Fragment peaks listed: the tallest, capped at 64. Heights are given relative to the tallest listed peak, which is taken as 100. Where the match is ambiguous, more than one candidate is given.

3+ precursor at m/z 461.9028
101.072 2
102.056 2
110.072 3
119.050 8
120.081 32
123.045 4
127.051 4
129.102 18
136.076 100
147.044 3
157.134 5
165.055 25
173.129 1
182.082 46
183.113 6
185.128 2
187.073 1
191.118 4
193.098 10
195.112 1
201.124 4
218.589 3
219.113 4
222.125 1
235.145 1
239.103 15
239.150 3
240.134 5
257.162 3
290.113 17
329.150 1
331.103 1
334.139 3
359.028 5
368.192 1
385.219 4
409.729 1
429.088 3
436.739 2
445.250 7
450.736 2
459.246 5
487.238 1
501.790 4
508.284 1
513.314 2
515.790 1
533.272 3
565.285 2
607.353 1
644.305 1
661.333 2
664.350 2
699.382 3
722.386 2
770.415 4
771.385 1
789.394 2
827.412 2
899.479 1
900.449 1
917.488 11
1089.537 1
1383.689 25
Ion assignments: y1 +Y at 182.082; y2 +G at 239.103; b2 +KQ at 257.162; b3 +Q at 385.219; b4 +K at 513.314; b6 +GE at 699.382; b8 +FA at 917.488; b8 2+ at 459.246; b9 2+ +I at 515.790; b2-H2O at 239.150; b2-NH3 at 240.134; b3-NH3 at 368.192; b8-H2O at 899.479; b8-NH3 2+ at 450.736; precursor at 1383.689; internal AI-CO at 157.134; internal AI at 185.128; internal GE at 187.073; internal FA-CO at 191.118; internal FA at 219.113; internal GEF at 334.139; Q immonium at 101.072; E immonium at 102.056; F immonium at 120.081; Y immonium at 136.076
Leading candidate: KQQKGEFAIDGY
Posterior probability: 99%
Other contenders: none found
Monoisotopic mass: 1382.6830 Da | Share of listed intensity explained: 64% | Cleavages seen: 8 of 11 | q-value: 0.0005 | Taxon: Homo sapiens | Observed mass: 1382.687 Da

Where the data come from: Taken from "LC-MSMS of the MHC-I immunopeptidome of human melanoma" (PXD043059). The sample under study is from Homo sapiens. The peptides were measured without protease digestion. The instrument was orbitrap.